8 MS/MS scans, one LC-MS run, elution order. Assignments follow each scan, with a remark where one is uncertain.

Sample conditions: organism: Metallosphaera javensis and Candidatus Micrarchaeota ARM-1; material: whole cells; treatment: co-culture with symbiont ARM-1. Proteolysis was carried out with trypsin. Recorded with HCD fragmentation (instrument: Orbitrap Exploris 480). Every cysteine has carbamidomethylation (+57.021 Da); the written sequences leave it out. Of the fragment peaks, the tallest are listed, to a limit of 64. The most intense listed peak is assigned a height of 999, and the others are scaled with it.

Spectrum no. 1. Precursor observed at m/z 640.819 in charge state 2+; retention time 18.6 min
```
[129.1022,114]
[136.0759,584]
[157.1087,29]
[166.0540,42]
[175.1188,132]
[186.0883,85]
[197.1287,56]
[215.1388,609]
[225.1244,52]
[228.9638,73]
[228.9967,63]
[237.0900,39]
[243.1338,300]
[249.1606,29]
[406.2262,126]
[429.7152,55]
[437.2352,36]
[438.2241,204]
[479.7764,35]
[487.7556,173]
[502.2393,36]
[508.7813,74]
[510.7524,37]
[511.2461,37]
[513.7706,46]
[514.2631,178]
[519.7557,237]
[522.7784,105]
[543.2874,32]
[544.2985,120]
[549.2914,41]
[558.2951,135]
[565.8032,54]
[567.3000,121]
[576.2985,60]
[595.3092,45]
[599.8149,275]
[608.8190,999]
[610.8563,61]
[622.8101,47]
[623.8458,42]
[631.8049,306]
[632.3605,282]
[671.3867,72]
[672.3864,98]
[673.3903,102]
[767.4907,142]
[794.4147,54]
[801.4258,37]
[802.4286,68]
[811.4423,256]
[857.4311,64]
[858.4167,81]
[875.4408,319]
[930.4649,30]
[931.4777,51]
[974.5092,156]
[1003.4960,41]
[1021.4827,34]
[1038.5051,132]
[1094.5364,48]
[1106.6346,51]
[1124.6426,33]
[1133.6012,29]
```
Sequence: EIYPNRK(+14.02)EAM(+15.99)
Posterior probability: 0.55
Alternative assignments: EIYPNRKE(+14.02)AM(+15.99) - 0.20; EIYPNR(+14.02)KEAM(+15.99) - 0.15
Localization is not certain.
Explained peaks under the best match: 136.0759 -> imm. Y; 166.0540 -> y1; 215.1388 -> a2; 225.1244 -> b2-H2O; 237.0900 -> y2; 243.1338 -> b2; 406.2262 -> y7-CH4SO++; 429.7152 -> y7-NH3++; 438.2241 -> y7++; 487.7556 -> y8-CH4SO++; 510.7524 -> y8-H2O++; 511.2461 -> y8-NH3++; 513.7706 -> b8-H2O++; 514.2631 -> b8-NH3++; 519.7557 -> y8++; 522.7784 -> b8++; 544.2985 -> y9-CH4SO++; 549.2914 -> b9-H2O++; 558.2951 -> b9++; 576.2985 -> y9++; 608.8190 -> precursor-CH4SO++; 811.4423 -> y7-CH4SO; 857.4311 -> y7-H2O; 858.4167 -> y7-NH3; 875.4408 -> y7; 974.5092 -> y8-CH4SO; 1021.4827 -> y8-NH3; 1038.5051 -> y8

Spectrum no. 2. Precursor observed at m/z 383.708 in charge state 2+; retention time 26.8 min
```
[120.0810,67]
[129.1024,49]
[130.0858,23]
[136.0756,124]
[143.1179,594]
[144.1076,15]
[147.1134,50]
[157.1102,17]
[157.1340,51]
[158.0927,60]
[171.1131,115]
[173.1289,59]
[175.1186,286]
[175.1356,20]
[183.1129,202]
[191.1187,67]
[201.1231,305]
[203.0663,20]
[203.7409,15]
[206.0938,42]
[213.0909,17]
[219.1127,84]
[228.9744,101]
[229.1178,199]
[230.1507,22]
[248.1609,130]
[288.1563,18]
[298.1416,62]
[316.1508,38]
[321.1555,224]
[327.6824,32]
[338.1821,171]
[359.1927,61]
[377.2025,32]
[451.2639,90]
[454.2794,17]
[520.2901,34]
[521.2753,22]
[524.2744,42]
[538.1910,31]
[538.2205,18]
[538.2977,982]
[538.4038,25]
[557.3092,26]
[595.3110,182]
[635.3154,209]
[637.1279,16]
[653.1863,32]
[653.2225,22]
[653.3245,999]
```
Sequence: GIAFETK as its M+1 isotope
Posterior probability: 0.85
Alternative assignments: none
Explained peaks: 120.0810 -> imm. F; 129.1024 -> y1-H2O; 130.0858 -> y1-NH3; 143.1179 -> a2; 147.1134 -> y1; 171.1131 -> b2; 230.1507 -> y2-H2O; 248.1609 -> y2; 359.1927 -> y3-H2O; 377.2025 -> y3; 524.2744 -> y4; 595.3110 -> y5

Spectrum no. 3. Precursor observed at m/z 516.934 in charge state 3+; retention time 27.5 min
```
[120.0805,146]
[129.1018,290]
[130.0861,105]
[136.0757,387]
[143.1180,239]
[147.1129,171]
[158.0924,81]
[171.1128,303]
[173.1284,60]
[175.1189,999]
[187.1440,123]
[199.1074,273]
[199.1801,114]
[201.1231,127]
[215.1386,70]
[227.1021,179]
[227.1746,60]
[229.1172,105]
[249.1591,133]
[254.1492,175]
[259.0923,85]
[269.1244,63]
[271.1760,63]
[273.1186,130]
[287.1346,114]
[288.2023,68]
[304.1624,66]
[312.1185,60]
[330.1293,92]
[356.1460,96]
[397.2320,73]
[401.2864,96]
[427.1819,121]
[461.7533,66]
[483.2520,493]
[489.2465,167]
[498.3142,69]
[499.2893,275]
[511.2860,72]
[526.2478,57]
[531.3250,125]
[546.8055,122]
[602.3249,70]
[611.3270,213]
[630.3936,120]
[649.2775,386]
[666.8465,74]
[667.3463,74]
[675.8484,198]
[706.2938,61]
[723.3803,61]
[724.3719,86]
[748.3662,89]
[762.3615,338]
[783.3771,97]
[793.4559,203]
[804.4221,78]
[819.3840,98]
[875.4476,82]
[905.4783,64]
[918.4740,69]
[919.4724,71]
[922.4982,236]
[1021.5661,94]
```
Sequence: TPEEAVEYVK(+14.02)QNK
Posterior probability: 0.85
Alternative assignments: none
Explained peaks: 129.1018 -> y1-H2O; 130.0861 -> y1-NH3; 136.0757 -> imm. Y; 147.1129 -> y1; 171.1128 -> a2; 199.1074 -> b2; 312.1185 -> internal-EEA-H2O; 330.1293 -> internal-EEA; 356.1460 -> internal-PEE; 397.2320 -> y6++; 427.1819 -> internal-PEEA; 461.7533 -> y7++; 483.2520 -> y12+++; 511.2860 -> y8++; 526.2478 -> internal-PEEAV; 531.3250 -> y4; 546.8055 -> y9++; 602.3249 -> y10-H2O++; 611.3270 -> y10++; 630.3936 -> y5; 666.8465 -> y11-H2O++; 667.3463 -> y11-H2O++ iso1; 675.8484 -> y11++; 724.3719 -> y12++; 793.4559 -> y6; 905.4783 -> y7-NH3; 922.4982 -> y7; 1021.5661 -> y8

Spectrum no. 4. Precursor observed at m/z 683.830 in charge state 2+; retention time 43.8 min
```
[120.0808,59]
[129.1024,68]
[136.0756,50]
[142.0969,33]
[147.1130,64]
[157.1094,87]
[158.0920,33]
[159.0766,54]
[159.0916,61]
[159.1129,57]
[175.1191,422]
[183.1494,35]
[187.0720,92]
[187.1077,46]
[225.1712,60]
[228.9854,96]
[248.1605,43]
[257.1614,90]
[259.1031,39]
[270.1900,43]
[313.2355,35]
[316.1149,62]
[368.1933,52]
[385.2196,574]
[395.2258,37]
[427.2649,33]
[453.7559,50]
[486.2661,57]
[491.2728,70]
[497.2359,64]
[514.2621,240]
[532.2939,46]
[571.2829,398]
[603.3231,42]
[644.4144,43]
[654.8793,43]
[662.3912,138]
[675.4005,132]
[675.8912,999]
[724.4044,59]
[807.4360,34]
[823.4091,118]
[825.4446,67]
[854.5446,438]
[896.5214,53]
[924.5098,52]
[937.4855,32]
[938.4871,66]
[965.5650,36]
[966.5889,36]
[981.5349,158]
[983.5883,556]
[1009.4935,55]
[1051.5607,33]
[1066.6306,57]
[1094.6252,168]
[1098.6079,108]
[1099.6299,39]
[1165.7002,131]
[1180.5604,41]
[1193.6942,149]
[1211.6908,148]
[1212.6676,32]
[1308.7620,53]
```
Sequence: VSGNWGYAHFTK
Posterior probability: 0.90
Alternative assignments: none
Cleavage: one end was not made by the enzyme
Explained peaks: 120.0808 -> imm. F; 129.1024 -> y1-H2O; 136.0756 -> imm. Y; 147.1130 -> y1; 159.0916 -> imm. W; 159.1129 -> a2; 187.1077 -> b2; 248.1605 -> y2; 395.2258 -> y3; 532.2939 -> y4; 603.3231 -> y5; 823.4091 -> y7; 1009.4935 -> y8; 1180.5604 -> y10

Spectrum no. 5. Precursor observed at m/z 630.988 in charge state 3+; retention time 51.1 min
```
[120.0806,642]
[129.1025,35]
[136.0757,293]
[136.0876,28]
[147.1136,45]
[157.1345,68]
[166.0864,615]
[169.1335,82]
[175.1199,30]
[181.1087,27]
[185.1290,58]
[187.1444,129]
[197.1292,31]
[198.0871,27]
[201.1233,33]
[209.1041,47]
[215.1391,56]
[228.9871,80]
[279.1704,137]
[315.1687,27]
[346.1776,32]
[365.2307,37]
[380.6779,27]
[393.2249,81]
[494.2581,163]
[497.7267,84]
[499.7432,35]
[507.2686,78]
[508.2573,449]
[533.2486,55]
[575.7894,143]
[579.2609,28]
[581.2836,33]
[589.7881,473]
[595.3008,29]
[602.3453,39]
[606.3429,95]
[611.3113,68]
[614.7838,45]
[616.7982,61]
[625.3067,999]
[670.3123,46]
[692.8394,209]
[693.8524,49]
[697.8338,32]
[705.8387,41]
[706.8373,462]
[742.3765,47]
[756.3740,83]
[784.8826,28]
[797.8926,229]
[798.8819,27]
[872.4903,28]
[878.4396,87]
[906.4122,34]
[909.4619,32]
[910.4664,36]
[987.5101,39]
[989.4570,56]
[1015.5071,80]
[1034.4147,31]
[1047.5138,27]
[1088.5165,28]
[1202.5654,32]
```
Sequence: ALAHNVGGTGHYAYVTLF
Posterior probability: 0.99
Alternative assignments: none
Cleavage: one end was not made by the enzyme
Explained peaks: 120.0806 -> imm. F; 136.0757 -> imm. Y; 157.1345 -> a2; 166.0864 -> y1; 181.1087 -> internal-AH-CO; 185.1290 -> b2; 187.1444 -> internal-TL-CO; 197.1292 -> internal-TL-H2O; 201.1233 -> internal-VT; 209.1041 -> internal-AH; 215.1391 -> internal-TL; 279.1704 -> y2; 315.1687 -> internal-VGGT; 365.2307 -> a4; 393.2249 -> b4; 499.7432 -> b11-NH3++; 507.2686 -> b5; 508.2573 -> b11++; 589.7881 -> b12++; 606.3429 -> b6; 616.7982 -> b13-NH3++; 625.3067 -> b13++; 697.8338 -> b14-H2O++; 706.8373 -> b14++; 756.3740 -> b15++; 797.8926 -> b16-H2O++; 878.4396 -> b10; 910.4664 -> y17++; 987.5101 -> a11; 1015.5071 -> b11

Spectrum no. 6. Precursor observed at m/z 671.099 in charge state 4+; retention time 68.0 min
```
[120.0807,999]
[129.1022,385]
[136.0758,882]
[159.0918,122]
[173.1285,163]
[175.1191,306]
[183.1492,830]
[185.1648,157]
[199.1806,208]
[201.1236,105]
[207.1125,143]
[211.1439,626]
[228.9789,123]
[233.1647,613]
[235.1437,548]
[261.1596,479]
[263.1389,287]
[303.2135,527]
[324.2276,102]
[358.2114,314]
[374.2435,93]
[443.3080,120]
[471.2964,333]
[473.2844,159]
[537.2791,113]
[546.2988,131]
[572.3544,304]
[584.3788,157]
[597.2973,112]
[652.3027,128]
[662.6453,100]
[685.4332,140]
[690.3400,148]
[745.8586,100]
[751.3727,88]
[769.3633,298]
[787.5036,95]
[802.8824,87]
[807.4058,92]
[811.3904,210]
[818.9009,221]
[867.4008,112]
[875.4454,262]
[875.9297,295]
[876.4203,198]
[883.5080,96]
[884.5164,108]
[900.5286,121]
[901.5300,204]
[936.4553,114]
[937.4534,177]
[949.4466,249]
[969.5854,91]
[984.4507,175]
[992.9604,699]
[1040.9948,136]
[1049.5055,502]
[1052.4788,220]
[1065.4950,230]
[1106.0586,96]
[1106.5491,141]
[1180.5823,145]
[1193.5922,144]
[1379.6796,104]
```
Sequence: LPIFIISFENQWKEENFQDK(+27.99)K
Posterior probability: 0.80
Alternative assignments: none
Explained peaks: 120.0807 -> imm. F; 129.1022 -> y1-H2O; 159.0918 -> imm. W; 173.1285 -> internal-IS-CO; 183.1492 -> a2; 201.1236 -> internal-IS; 211.1439 -> b2; 233.1647 -> internal-IF-CO; 261.1596 -> internal-IF; 324.2276 -> b3; 374.2435 -> internal-IFI; 443.3080 -> a4; 471.2964 -> b4; 546.2988 -> y4; 584.3788 -> b5; 597.2973 -> y9++; 690.3400 -> y10++; 745.8586 -> y11-NH3++; 802.8824 -> y12-NH3++; 807.4058 -> y6; 811.3904 -> y12++; 867.4008 -> y13-NH3++; 936.4553 -> y7; 949.4466 -> y14++; 984.4507 -> y15-NH3++; 992.9604 -> y15++; 1040.9948 -> y16-NH3++; 1049.5055 -> y16++; 1065.4950 -> y8; 1106.0586 -> y17++; 1193.5922 -> y9; 1379.6796 -> y10

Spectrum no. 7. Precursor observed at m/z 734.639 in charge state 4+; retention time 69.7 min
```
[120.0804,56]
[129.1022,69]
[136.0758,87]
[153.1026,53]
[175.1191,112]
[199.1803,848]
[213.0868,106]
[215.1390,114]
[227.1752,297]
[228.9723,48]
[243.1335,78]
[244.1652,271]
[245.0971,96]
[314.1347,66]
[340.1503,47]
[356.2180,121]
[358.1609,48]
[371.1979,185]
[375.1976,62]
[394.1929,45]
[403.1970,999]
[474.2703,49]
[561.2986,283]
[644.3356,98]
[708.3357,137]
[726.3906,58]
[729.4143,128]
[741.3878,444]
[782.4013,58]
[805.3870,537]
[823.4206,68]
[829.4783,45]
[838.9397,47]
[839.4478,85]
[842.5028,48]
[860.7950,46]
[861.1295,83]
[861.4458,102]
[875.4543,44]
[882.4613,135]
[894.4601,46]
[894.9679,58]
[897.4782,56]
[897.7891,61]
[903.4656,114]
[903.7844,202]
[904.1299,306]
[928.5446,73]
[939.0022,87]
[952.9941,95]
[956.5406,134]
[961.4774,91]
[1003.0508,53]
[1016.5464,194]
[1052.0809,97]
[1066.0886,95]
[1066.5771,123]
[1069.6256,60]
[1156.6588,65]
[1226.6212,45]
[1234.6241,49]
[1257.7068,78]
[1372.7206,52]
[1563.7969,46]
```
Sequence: no reliable match

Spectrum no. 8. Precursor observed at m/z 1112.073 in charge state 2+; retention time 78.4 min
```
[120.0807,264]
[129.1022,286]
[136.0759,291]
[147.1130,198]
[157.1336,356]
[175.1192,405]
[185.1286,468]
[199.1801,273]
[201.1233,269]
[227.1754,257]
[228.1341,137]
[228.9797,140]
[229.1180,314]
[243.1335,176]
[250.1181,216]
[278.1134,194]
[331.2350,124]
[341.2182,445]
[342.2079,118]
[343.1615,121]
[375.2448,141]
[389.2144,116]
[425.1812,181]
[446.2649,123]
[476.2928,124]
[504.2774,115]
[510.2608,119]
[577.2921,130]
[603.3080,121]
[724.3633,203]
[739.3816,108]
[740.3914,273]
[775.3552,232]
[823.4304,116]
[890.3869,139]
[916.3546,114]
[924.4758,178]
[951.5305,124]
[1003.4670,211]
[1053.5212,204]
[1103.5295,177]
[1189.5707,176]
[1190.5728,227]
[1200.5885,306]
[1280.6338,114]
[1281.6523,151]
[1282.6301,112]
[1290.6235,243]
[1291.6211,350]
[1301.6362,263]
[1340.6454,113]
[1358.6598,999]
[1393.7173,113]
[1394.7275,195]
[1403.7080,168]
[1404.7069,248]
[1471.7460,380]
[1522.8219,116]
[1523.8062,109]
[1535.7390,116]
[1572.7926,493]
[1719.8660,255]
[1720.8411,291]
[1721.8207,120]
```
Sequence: unassigned